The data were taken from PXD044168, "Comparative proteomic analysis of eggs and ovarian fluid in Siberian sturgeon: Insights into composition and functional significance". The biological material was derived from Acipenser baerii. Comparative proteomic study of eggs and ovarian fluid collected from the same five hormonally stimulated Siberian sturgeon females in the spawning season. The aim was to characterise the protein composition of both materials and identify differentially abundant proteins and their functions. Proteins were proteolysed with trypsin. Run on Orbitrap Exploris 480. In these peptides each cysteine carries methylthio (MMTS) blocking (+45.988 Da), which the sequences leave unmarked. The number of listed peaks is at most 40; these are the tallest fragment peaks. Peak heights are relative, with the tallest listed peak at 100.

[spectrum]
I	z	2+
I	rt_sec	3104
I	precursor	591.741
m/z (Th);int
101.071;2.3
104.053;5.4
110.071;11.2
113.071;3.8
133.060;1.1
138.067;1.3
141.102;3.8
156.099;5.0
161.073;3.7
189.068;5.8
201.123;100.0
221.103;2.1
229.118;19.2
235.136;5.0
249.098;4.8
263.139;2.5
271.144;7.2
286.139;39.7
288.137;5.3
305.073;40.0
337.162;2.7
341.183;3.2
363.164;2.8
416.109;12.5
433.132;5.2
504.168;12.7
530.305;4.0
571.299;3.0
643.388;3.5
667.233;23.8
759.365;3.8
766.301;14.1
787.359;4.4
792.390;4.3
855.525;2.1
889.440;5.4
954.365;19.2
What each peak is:
y2 +HC: 305.07
y3 +Q: 433.13
y4 +A: 504.17
y5 +Y: 667.23
y6 +V: 766.30
y8 +GM: 954.37
b2 +DI: 229.12
b3 +G: 286.14
y3-NH3: 416.11
a2: 201.12
internal GM-CO: 161.07
internal GM: 189.07
internal VY: 263.14
internal GMV: 288.14
internal AQH: 337.16
internal YAQ: 363.16
imm Q: 101.07
imm M: 104.05
imm H: 110.07
Suggested sequence: DIGMVYAQHC
Posterior probability: 99%
PTMs: only the fixed ones
Matched intensity: 83%
Bond coverage: 7 of 9
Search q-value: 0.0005